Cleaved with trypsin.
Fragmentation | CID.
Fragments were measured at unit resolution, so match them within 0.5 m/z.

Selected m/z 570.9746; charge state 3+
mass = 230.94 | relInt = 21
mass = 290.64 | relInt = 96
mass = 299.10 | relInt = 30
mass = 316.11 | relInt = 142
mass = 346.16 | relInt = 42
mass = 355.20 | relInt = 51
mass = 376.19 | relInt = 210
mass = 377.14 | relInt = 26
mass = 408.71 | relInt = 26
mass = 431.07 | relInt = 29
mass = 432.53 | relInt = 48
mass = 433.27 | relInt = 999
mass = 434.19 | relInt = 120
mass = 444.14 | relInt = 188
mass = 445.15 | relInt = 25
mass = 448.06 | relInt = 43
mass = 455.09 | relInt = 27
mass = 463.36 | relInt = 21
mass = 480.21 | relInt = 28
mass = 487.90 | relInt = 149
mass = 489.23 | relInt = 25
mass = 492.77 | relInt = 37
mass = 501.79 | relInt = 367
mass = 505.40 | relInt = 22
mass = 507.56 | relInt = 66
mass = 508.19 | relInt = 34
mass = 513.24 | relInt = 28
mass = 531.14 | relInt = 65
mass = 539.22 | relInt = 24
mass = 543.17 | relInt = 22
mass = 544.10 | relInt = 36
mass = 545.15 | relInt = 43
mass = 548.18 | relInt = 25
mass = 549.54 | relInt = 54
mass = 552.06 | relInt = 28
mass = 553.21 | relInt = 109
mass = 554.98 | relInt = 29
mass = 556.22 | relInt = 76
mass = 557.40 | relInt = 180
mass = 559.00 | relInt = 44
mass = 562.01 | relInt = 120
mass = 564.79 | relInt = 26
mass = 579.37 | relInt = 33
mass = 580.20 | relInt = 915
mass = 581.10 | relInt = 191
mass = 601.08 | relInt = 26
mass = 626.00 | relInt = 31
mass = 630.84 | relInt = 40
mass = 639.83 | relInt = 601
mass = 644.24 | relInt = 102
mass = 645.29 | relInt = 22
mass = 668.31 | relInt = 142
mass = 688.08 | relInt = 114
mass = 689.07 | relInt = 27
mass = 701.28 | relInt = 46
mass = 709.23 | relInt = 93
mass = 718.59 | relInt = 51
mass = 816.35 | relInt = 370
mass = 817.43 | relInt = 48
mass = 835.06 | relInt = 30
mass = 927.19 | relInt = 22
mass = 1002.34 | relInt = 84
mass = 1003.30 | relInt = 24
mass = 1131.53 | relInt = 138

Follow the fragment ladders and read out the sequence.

The precursor m/z of 570.9746 at charge 3+ translates to a neutral mass of 1709.902 Da.

Stepping through the y ions from the C-terminus, beginning from water plus a proton (19.018):
y1 376.19: +357.17 = K(+229.16)
y2 433.27: +57.08 = G
y3 580.20: +146.93 = F
y4 709.23: +129.03 = E
Gap between the last y ion and the whole peptide (MH+): 1001.68 = a gap, not read here

b ions, from the N-terminus, starting at a proton (1.007):
b2 444.14: +443.13 = possibly D + V, or L/I + T, after taking off the terminal +229.16 (order not shown)
b3 531.14: +87.00 = S
b4 644.24: +113.10 = L/I
b5 701.28: +57.04 = G
b6 816.35: +115.07 = D
b7 1002.34: +185.99 = W
b8 1131.53: +129.19 = E
What remains between the final b ion and the whole peptide (MH+, less water)? 561.37 = a gap, not read here

The steps fix [gap 443.13]SLGDWEFGK(tmt), where a mass stands for residues that they leave open. L is written for L/I.

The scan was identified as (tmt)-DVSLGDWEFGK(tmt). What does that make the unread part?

443.13 = (tmt)-DV (calculated 443.258)
Peptide mass: 1709.903 Da (calculated).

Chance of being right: 0.99
What each peak is: 290.64 (y(3)^2+) | 376.19 (y(1)) | 377.14 (y(1) isotope) | 408.71 (b(6)^2+) | 433.27 (y(2)) | 434.19 (y(2) isotope) | 444.14 (b(2)) | 445.15 (b(2) isotope) | 448.06 (y(5)^2+) | 501.79 (b(7)^2+) | 513.24 (b(3)-18) | 531.14 (b(3)) | 557.40 (b(8)-18^2+) | 580.20 (y(3)) | 581.10 (y(3) isotope) | 639.83 (b(9)^2+) | 644.24 (b(4)) | 645.29 (b(4) isotope) | 668.31 (b(10)^2+) | 701.28 (b(5)) | 709.23 (y(4)) | 816.35 (b(6)) | 817.43 (b(6) isotope) | 1002.34 (b(7)) | 1003.30 (b(7) isotope) | 1131.53 (b(8))